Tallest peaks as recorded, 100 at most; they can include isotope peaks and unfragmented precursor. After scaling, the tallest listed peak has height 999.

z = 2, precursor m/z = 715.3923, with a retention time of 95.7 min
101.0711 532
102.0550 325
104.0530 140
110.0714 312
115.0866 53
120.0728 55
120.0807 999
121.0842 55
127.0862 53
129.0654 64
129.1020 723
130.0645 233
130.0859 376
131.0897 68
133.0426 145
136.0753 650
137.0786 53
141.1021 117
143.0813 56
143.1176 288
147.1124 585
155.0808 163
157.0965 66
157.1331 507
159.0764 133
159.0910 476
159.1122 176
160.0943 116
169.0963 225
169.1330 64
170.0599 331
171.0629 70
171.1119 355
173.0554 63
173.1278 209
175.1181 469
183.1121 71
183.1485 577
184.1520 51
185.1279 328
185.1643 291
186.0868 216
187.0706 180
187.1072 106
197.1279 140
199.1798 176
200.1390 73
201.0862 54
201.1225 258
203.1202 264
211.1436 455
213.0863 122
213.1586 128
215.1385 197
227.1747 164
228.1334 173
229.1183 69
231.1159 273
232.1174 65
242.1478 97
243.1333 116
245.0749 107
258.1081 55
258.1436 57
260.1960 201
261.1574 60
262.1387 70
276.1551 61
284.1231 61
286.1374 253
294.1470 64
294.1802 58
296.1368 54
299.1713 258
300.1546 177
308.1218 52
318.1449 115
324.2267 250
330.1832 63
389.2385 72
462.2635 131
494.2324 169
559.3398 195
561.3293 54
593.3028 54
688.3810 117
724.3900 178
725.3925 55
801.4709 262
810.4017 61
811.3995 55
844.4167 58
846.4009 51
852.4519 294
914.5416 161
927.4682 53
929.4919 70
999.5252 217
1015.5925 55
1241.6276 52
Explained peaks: 147.1124: y1, 276.1551: y2, 389.2385: y3, 559.3398: y5, 688.3810: y6, 801.4709: y7, 914.5416: y8, 1015.5925: y9, 171.1119: b2, 286.1374: b3, 129.1020: y1-H2O, 130.0859: y1-NH3, 724.3900: b7-H2O, 143.1176: a2, 258.1436: a3, 102.0550: imm E, 131.0897: y1-NH3 13C, 725.3925: b7-H2O 13C
Candidate peptides:
1. LGDETIIEGLLEK | near certain
Mods: none; Molecular formula: C63H108N14O23; Calculated mass: 1428.7712 Da; Precursor error: -0.8 ppm; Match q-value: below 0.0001; Protein match: polyribonucleotide nucleotidyltransferase (PANT1444_LOCUS7863, A0A7S0EEY9); Position in protein: 402-414; Species: Phaeocystis antarctica; Precursor neutral mass: 1428.770 Da; Order taken from the database: L1-G2, G9-L10

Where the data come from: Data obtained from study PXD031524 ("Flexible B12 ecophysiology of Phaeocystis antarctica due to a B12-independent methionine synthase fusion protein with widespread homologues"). Taxon: Phaeocystis antarctica. Protein digestion was performed with trypsin. MS instrument: Q Exactive.